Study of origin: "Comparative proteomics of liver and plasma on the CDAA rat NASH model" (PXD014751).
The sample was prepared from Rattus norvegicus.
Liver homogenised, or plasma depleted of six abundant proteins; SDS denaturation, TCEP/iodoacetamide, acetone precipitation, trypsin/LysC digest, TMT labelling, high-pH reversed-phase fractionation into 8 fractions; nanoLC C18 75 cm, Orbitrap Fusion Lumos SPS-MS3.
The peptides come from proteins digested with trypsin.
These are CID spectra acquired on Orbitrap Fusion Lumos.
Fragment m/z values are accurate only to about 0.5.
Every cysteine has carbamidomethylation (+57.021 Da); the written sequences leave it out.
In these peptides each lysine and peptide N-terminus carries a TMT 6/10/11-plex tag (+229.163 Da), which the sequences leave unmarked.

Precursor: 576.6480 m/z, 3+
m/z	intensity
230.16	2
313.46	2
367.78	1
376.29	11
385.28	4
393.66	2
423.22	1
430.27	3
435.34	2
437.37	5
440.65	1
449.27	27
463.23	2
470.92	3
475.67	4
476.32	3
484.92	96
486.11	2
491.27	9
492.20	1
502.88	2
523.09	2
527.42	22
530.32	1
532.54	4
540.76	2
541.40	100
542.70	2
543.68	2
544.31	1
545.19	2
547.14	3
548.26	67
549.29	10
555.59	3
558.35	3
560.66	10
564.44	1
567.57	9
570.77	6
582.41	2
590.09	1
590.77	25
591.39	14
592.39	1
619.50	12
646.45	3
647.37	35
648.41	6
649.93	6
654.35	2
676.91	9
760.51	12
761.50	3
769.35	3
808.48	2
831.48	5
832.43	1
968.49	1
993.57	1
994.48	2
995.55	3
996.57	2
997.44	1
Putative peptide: AESHDQALVGDK (0.99)
Modified residues: only the fixed ones | Formula: C68[13C]8H124N18[15N]2O25 | Theoretical neutral mass: 1726.9256 Da | Explained intensity: 79% | Protein match: 1,4-alpha-glucan branching enzyme (Gbe1, A0A0G2JTB2) | Position in protein: 477-488 | Species: Rattus norvegicus | Cleavage: one end was not made by the enzyme | Order not shown by the fragments: A1-E2, S3-H4
Peak identities: y1 (376.29), y2 (491.27), y3 (548.26), y4 (647.37), y5 (760.51), y6 (831.48), y10++ (649.93), b2 (430.27), b4 (654.35), b5 (769.35), b5++ (385.28), b6++ (449.27), b7 (968.49), b7++ (484.92), b8++ (541.40), b9++ (590.77), b10++ (619.50), b11++ (676.91), b7-H2O++ (475.67), prec-H2O+++ (570.77), y2 isotope (492.20), y3 isotope (549.29), y4 isotope (648.41), y5 isotope (761.50), y6 isotope (832.43)